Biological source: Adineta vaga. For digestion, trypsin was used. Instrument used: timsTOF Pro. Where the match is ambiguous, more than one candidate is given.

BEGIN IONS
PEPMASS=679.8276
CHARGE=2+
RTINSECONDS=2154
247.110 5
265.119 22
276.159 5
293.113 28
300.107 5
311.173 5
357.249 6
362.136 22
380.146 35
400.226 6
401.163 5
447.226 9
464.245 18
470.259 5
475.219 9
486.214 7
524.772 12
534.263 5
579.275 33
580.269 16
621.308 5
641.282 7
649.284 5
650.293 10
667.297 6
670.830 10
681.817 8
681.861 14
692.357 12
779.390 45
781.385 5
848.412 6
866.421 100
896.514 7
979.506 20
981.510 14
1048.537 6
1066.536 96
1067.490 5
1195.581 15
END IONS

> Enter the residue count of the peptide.
The peptide is 12 residues long.

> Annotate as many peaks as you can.
464.245 is y4, 579.275 is y5 +D, 692.357 is y6 +L, 779.390 is y7 +S, 866.421 is y8 +S, 979.506 is y9 +L, 1066.536 is y10 +S, 1195.581 is y11 +E, 293.113 is b2 +YE, 380.146 is b3 +S, 580.269 is b5 +LS, 667.297 is b6 +S, 447.226 is y4-17, 848.412 is y8-18, 1048.537 is y10-18, 524.772 is y10-18^2+, 362.136 is b3-18, 475.219 is b4-18, 649.284 is b6-18, 265.119 is a2, 670.830 is precursor-18^2+

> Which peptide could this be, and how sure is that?
YESLSSLDSTTR, probability 99%

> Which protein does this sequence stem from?
Uncharacterized protein (EDS130_LOCUS16430, A0A813Z7C1, Adineta ricciae), residues 521 to 532; it is shared, with other genes numbering 1.

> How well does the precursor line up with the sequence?
The m/z calculates to 679.8253, so the error is +3.3 ppm.